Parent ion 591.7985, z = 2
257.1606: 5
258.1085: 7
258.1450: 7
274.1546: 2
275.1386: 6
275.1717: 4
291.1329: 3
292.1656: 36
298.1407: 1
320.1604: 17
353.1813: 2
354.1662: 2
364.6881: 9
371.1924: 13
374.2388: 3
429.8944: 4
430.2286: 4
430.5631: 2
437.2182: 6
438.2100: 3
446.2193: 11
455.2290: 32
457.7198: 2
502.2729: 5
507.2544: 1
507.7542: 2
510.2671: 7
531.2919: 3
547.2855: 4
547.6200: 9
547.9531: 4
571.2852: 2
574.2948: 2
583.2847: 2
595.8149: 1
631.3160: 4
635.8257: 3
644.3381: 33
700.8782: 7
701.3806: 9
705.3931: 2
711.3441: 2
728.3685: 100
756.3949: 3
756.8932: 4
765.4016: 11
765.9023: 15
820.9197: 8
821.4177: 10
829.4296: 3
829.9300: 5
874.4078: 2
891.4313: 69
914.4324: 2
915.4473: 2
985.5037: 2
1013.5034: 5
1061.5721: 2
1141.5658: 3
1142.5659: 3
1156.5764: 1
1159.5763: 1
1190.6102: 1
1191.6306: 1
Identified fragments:
  257.1606 y2-NH3
  274.1546 b2-H2O
  275.1386 b2-NH3
  292.1656 b2
  364.6881 y6(2+)
  437.2182 b3-H2O
  446.2193 y7(2+)
  455.2290 b3
  502.2729 y4
  510.2671 y8(2+)
  583.2847 precursor-NH3(2+)
  631.3160 y5
  711.3441 y6-NH3
  728.3685 y6
  874.4078 y7-NH3
  891.4313 y7
Suggested sequence: YKYPENNVR, firm, 99%
Modifications: none
Formula: C53H79N15O16
Precursor error: -0.4 ppm
Intensity explained: 55%
Cleavages seen: 5 of 8
From protein: Antifreeze protein (MXAN_5582, Q1D0V2)
Location: 28-36
Taxon: Myxococcus xanthus
Cleavage: one end was not made by the enzyme

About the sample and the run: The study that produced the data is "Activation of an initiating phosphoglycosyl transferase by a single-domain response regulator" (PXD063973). In terms of species, the sample is from Myxococcus xanthus DK 1622. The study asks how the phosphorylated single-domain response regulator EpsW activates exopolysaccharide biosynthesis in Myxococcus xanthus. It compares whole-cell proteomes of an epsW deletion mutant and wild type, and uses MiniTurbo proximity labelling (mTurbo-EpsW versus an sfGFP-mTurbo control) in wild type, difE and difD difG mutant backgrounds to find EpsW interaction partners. The sample: strain: DK1622 background; material: cells. The proteins were cleaved with trypsin. Instrument: Orbitrap Exploris 480; fragmentation: HCD.